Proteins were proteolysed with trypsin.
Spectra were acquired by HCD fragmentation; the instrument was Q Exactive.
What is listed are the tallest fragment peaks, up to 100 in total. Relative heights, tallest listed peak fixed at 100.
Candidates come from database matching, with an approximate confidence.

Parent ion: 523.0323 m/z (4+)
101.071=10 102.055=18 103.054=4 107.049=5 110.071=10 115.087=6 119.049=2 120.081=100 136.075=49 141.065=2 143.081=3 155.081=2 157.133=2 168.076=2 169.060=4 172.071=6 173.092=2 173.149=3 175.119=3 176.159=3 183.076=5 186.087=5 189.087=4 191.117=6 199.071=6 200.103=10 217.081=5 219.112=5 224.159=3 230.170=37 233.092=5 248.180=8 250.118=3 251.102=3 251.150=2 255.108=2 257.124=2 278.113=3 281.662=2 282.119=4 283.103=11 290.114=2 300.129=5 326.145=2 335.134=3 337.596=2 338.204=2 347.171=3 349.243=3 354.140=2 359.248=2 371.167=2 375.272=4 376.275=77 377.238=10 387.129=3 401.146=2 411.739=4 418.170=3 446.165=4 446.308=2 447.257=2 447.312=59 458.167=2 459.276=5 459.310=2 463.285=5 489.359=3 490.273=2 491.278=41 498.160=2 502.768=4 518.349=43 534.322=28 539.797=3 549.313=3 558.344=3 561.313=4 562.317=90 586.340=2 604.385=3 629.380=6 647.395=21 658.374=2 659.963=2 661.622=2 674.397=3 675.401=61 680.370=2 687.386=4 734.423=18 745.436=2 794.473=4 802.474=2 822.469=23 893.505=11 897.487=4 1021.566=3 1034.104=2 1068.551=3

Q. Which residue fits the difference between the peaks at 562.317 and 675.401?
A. Difference 113.084, in line with leucine or isoleucine (L/I) (residue mass 113.084).

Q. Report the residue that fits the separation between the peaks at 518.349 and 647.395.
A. Observed 129.046, residue mass 129.043, matched to glutamate (E).

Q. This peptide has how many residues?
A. It has 15 residues.

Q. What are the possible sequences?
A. (tmt)-FNALFAQGNYSEAAK(tmt) 0.99

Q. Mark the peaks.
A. 101.07 (Imm-Q) | 102.06 (Imm-E) | 115.09 (int(AA-CO)) | 120.08 (Imm-F) | 136.08 (Imm-Y) | 143.08 (int(AA)) | 172.07 (int(GN)) | 186.09 (int(NA)) | 189.09 (int(SE-CO)) | 191.12 (int(FA-CO)) | 199.07 (int(SE-H2O)) | 200.10 (int(AQ)) | 217.08 (int(SE)) | 219.11 (int(FA)) | 224.16 (y2^2) | 230.17 (cleaved tag) | 233.09 (int(YS-H2O)) | 250.12 (int(NY-CO)) | 251.10 (int(YS)) | 257.12 (int(AQG)) | 278.11 (int(NY)) | 300.13 (int(QGN)) | 335.13 (int(GNY)) | 347.17 (int(FAQ)) | 349.24 (a1) | 359.25 (y1-NH3) | 371.17 (int(AQGN)) | 376.28 (y1) | 377.24 (b1) | 447.31 (y2) | 463.29 (a2) | 491.28 (b2) | 518.35 (y3) | 534.32 (a3) | 562.32 (b3) | 629.38 (y4-H2O) | 647.40 (y4) | 658.37 (b4-NH3) | 675.40 (b4) | 734.42 (y5) | 794.47 (a5) | 822.47 (b5) | 893.51 (b6) | 897.49 (y6) | 1021.57 (b7) | 1068.55 (y8)

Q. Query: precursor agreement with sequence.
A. With a calculated m/z of 523.0334, the error comes to -2.1 ppm.

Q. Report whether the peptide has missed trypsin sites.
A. No.